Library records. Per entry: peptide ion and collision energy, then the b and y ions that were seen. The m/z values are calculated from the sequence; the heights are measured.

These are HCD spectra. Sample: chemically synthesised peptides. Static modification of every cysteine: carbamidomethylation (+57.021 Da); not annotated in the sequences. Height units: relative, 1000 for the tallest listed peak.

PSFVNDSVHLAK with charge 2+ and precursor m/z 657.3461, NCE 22
    1216.632	319 <y11>
    1167.579	112 <b11>
    1129.600	552 <y10>
    1096.542	350 <b10>
    983.458	250 <b9>
    982.532	475 <y9>
    883.463	1000 <y8>
    846.399	90 <b8>
    769.420	232 <y7>
    660.299	315 <b6>
    654.393	231 <y6>
    608.820	551 <y11(2+)>
    584.293	498 <b11(2+)>
    565.304	655 <y10(2+)>
    548.775	202 <b10(2+)>
    545.272	73 <b5>
    492.233	77 <b9(2+)>
    468.293	292 <y4>
    431.229	417 <b4>
    332.160	376 <b3>
    331.234	115 <y3>
    218.150	316 <y2>
    185.092	250 <b2>
    147.113	122 <y1>

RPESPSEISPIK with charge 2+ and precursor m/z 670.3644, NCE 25
    1193.616	461 <b11>
    1183.620	146 <y11>
    1086.568	119 <y10>
    983.479	840 <b9>
    957.525	108 <y9>
    896.447	303 <b8>
    870.493	43 <y8>
    783.363	435 <b7>
    686.408	16 <y6>
    654.321	34 <b6>
    597.312	69 <b11(2+)>
    592.314	29 <y11(2+)>
    557.366	312 <y5>
    540.770	220 <b10(2+)>
    492.243	172 <b9(2+)>
    470.236	46 <b4>
    448.727	65 <b8(2+)>
    444.282	347 <y4>
    392.185	25 <b7(2+)>
    383.204	159 <b3>
    357.250	1000 <y3>
    260.197	31 <y2>
    254.161	198 <b2>
    147.113	485 <y1>

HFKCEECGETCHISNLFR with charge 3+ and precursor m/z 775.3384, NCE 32
    1438.518	22 <b11>
    1333.632	54 <y11>
    1276.610	22 <y10>
    1177.440	61 <b9>
    1147.568	148 <y9>
    1093.974	183 <y17(2+)>
    1046.520	211 <y8>
    1020.440	689 <y16(2+)>
    1001.914	32 <b16(2+)>
    991.376	25 <b7>
    956.393	301 <y15(2+)>
    945.372	23 <b15(2+)>
    886.489	342 <y7>
    876.377	92 <y14(2+)>
    844.834	125 <b13(2+)>
    831.345	118 <b6>
    811.856	64 <y13(2+)>
    788.292	161 <b12(2+)>
    749.430	568 <y6>
    747.335	89 <y12(2+)>
    719.763	63 <b11(2+)>
    702.303	32 <b5>
    667.320	73 <y11(2+)>
    638.809	21 <y10(2+)>
    636.346	829 <y5>
    589.224	85 <b9(2+)>
    574.287	122 <y9(2+)>
    549.314	81 <y4>
    523.764	83 <y8(2+)>
    443.748	248 <y7(2+)>
    435.271	87 <y3>
    413.230	74 <b3>
    322.187	89 <y2>
    285.135	1000 <b2>
    175.119	222 <y1>

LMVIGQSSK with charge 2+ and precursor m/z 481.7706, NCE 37
    849.450	190 <y8>
    816.428	208 <b8>
    718.409	562 <y7>
    619.341	770 <y6>
    506.257	1000 <y5>
    449.235	87 <y4>
    344.200	108 <b3>
    321.177	505 <y3>
    310.174	27 <y6(2+)>
    245.132	811 <b2>
    234.145	219 <y2>
    225.121	15 <y4(2+)>
    147.113	715 <y1>